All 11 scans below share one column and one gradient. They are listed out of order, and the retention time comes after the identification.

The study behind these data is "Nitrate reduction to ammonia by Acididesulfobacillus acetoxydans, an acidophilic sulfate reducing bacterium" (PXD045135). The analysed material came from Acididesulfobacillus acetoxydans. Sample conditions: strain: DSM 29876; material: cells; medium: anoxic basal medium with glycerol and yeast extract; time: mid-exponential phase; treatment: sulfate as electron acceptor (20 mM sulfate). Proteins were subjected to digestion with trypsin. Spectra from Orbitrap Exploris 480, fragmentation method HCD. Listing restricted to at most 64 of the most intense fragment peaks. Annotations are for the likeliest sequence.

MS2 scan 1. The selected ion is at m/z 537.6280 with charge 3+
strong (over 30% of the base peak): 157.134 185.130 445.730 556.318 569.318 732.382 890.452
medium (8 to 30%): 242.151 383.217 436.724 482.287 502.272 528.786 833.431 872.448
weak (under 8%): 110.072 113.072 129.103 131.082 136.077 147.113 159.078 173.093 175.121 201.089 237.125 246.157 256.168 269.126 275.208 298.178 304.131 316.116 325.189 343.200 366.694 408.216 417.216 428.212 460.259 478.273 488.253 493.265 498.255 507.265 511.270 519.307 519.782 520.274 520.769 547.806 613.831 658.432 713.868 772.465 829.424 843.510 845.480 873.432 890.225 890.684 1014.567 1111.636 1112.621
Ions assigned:
147.113  y1
275.208  y2
658.432  y6
772.465  y7
843.510  y8
1014.567  y10
1111.636  y11
556.318  y11²⁺
613.831  y12²⁺
713.868  y14²⁺
185.130  b2
256.168  b3
129.103  y1-H2O
547.806  y11-NH3²⁺
157.134  a2
269.126  int PGN
316.116  int AED
Suggested sequence: ALAEDPGNANAAQLKK
Confidence: 99%
Another precursor seems to contribute: ALGTYSVHAR (2+, m/z 537.79): y1 175.121, b3 242.151, y2 246.157, b4 343.200, y3 383.217, y4 482.287, y5 569.318, y6 732.382, b8 829.424, y7 833.431, y8 890.452
RT: 10.6 min

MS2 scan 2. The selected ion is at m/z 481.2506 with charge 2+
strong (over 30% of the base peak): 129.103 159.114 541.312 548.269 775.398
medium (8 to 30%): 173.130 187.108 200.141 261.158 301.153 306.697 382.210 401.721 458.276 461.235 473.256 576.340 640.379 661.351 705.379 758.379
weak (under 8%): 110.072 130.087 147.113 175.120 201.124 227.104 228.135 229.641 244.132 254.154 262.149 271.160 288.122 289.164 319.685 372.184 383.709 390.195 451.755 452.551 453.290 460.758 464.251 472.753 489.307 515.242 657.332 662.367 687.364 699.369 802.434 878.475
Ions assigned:
147.113  y1
261.158  y2
390.195  y3
461.235  y4
548.269  y5
661.351  y6
775.398  y7
187.108  b2
301.153  b3
129.103  y1-H2O
130.087  y1-NH3
244.132  y2-NH3
372.184  y3-H2O
758.379  y7-NH3
159.114  a2
173.130  int LS-CO
200.141  int NL-CO
201.124  int LS
228.135  int NL
288.122  int SAE
Suggested sequence: SVNLSAENK
Confidence: 90%
Another precursor seems to contribute: IVRGDVPESVKDK (3+, m/z 481.27): y4 489.307, b5 541.312, y5 576.340, b6 640.379, y6 705.379, y7 802.434
RT: 8.0 min

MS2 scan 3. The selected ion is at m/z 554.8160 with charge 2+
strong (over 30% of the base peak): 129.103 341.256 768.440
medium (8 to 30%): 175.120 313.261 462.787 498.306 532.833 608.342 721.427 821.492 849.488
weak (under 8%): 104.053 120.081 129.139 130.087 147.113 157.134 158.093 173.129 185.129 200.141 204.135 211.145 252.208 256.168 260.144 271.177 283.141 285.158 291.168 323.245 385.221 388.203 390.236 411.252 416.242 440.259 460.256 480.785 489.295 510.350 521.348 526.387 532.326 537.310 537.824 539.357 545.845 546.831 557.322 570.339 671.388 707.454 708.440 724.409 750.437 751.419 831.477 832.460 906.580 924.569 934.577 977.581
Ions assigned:
147.113  y1
204.135  y2
291.168  y3
390.236  y4
537.310  y5
608.342  y6
721.427  y7
849.488  y8
977.581  y9
489.295  y9²⁺
260.144  b2
388.203  b3
129.103  y1-H2O
130.087  y1-NH3
831.477  y8-H2O
832.460  y8-NH3
416.242  y8-H2O²⁺
480.785  y9-NH3²⁺
460.256  int QIAF
104.053  Imm-M
120.081  Imm-F
Suggested sequence: MKQIAFVSGK
Confidence: 99%
RT: 14.6 min

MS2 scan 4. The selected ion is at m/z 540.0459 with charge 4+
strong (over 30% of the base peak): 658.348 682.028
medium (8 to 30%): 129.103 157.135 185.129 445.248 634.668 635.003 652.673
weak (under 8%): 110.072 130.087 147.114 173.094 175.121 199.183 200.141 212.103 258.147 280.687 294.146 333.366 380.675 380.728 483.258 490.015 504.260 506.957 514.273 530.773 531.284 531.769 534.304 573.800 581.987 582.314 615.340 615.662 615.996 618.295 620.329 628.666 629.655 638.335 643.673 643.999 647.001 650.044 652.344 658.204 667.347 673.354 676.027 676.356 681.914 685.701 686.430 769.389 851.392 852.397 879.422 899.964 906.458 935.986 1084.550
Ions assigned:
175.121  y1
280.687  y4²⁺
380.728  y6²⁺
445.248  y7²⁺
573.800  y10²⁺
673.354  y12²⁺
615.662  y16³⁺
634.668  y17³⁺
658.348  y18³⁺
682.028  y19³⁺
185.129  b2
157.135  a2
258.147  int EK
635.003  y17³⁺+i
Suggested sequence: LAAGTEIRQAAADEAEKTRR
Confidence: 99%
RT: 16.9 min

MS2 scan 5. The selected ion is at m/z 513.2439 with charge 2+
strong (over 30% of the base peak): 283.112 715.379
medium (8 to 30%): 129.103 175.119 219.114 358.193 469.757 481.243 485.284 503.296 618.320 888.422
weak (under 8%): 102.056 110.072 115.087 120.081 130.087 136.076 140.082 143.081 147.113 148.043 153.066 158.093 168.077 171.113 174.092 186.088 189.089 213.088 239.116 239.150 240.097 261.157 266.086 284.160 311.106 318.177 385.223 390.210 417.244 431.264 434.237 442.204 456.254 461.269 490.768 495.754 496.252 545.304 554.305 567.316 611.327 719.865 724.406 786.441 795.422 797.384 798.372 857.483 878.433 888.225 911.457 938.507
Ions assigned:
175.119  y1
390.210  y3
503.296  y4
618.320  y5
715.379  y6
358.193  y6²⁺
878.433  y7
311.106  b2
158.093  y1-NH3
485.284  y4-H2O
283.112  a2
481.243  p-CH4SO²⁺
213.088  int PD
136.076  Imm-Y
Suggested sequence: M(ox)YPDLSQR
Confidence: 99%
RT: 14.0 min

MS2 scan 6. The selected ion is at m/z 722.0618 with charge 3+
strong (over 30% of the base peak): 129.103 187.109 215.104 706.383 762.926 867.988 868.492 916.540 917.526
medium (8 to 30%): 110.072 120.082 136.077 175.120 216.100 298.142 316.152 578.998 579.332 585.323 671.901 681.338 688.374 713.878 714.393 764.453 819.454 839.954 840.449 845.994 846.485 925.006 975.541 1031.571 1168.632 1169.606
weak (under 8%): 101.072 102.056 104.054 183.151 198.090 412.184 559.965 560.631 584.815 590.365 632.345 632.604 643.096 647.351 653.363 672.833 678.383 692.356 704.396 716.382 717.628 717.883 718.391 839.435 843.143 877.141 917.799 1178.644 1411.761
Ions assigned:
175.120  y1
916.540  y8
1031.571  y9
1168.632  y10
584.815  y10²⁺
1411.761  y13
706.383  y13²⁺
762.926  y14²⁺
819.454  y15²⁺
867.988  y16²⁺
925.006  y17²⁺
975.541  y18²⁺
215.104  b2
316.152  b3
298.142  b3-H2O
412.184  b4-H2O
187.109  a2
716.382  p-NH3³⁺
198.090  int TN-H2O
216.100  int TN
101.072  Imm-Q
110.072  Imm-H
120.082  Imm-F
868.492  y16²⁺+i
Suggested sequence: DVTNPLLGSVHDPIFQGAKR
Confidence: 99%
RT: 28.3 min

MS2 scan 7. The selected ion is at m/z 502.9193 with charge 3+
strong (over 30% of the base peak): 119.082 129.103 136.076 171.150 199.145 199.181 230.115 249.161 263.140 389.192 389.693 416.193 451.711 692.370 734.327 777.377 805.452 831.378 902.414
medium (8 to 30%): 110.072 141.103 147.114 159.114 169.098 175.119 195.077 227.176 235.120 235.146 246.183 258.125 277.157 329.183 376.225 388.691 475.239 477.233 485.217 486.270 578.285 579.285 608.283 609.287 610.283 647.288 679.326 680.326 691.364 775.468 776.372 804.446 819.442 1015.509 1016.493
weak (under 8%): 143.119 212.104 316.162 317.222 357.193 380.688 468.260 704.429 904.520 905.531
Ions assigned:
175.119  y1
475.239  y3
647.288  y5
734.327  y6
831.378  y7
416.193  y7²⁺
902.414  y8
451.711  y8²⁺
1015.509  y9
230.115  b2
329.183  b3
212.104  b2-H2O
376.225  int VYI
110.072  Imm-H
136.076  Imm-Y
Suggested sequence: TQVYIAPSGDHYR
Confidence: 99%
RT: 13.6 min

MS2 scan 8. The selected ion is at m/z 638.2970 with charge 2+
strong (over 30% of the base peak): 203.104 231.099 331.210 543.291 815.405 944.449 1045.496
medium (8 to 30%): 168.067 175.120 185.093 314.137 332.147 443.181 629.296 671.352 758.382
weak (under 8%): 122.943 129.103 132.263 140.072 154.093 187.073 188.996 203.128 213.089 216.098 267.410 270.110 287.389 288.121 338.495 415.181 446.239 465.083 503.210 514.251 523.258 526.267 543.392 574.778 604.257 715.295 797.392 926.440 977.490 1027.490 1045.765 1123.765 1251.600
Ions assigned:
175.120  y1
331.210  y3
446.239  y4
543.291  y5
671.352  y6
758.382  y7
815.405  y8
944.449  y9
1045.496  y10
231.099  b2
332.147  b3
526.267  y5-NH3
797.392  y8-H2O
926.440  y9-H2O
1027.490  y10-H2O
514.251  y10-H2O²⁺
213.089  b2-H2O
314.137  b3-H2O
443.181  b4-H2O
715.295  b7-H2O
203.104  a2
629.296  p-H2O²⁺
187.073  int EG
216.098  int SQ
270.110  int PDG
288.121  int TEG
Suggested sequence: TETEGSQPDGVR
Confidence: 99%
RT: 5.8 min

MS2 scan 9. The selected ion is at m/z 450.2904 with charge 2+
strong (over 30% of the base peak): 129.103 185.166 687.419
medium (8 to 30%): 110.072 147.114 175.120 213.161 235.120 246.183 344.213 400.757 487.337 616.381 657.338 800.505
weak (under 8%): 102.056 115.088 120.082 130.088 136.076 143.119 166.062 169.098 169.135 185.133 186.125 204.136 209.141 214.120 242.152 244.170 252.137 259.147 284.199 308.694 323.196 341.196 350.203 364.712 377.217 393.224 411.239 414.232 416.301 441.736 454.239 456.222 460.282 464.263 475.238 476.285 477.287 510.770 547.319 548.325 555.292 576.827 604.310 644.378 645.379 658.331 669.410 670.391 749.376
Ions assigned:
175.120  y1
416.301  y3
487.337  y4
244.170  y4²⁺
616.381  y5
308.694  y5²⁺
687.419  y6
344.213  y6²⁺
800.505  y7
400.757  y7²⁺
213.161  b2
284.199  b3
669.410  y6-H2O
670.391  y6-NH3
185.166  a2
102.056  Imm-E
Suggested sequence: VLAEALKR
Confidence: 99%
Another precursor seems to contribute: TKPHVNVGTIGHVDHGK (4+, m/z 449.75): y1 147.114, y2 204.136, y3 341.196, y4 456.222, b4 464.263, y5 555.292, y7 749.376
RT: 10.0 min

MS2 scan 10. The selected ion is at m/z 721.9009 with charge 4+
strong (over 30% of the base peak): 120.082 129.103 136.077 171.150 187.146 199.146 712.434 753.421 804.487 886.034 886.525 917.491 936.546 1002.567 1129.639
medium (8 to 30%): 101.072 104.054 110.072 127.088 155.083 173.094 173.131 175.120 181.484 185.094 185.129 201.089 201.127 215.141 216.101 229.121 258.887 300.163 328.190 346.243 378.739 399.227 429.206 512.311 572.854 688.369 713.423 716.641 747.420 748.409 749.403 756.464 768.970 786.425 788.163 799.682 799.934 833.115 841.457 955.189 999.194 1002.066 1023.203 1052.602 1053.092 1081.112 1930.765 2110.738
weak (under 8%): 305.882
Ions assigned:
346.243  y3
756.464  y7
378.739  y7²⁺
712.434  y13²⁺
768.970  y14²⁺
804.487  y15²⁺
886.034  y16²⁺
936.546  y17²⁺
1002.066  y18²⁺
1052.602  y19²⁺
1081.112  y20²⁺
1129.639  y21²⁺
753.421  y21³⁺
199.146  b2
328.190  b3
399.227  b4
512.311  b5
129.103  y1-H2O
201.127  y2-NH3
886.525  y8-NH3
171.150  a2
127.088  int PG-CO
155.083  int PG
173.094  int EA-CO
185.129  int AL
201.089  int EA
229.121  int VE
104.054  Imm-M
120.082  Imm-F
136.077  Imm-Y
1002.567  y18²⁺+i
Suggested sequence: VVEALDPGTMTYALPRPAVFPALEKAK
Confidence: 99%
RT: 33.8 min

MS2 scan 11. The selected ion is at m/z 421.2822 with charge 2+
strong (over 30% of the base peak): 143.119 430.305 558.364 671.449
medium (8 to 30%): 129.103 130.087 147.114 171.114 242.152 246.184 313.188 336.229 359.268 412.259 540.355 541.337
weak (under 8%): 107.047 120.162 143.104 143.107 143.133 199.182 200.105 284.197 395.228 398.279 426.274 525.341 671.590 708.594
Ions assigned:
147.114  y1
246.184  y2
359.268  y3
430.305  y4
558.364  y5
671.449  y6
336.229  y6²⁺
171.114  b2
284.197  b3
412.259  b4
129.103  y1-H2O
130.087  y1-NH3
541.337  y5-NH3
395.228  b4-NH3
143.119  a2
200.105  int QA
242.152  int IQ
313.188  int IQA
426.274  int LIQA
Suggested sequence: GLIQALVK
Confidence: 99%
RT: 26.8 min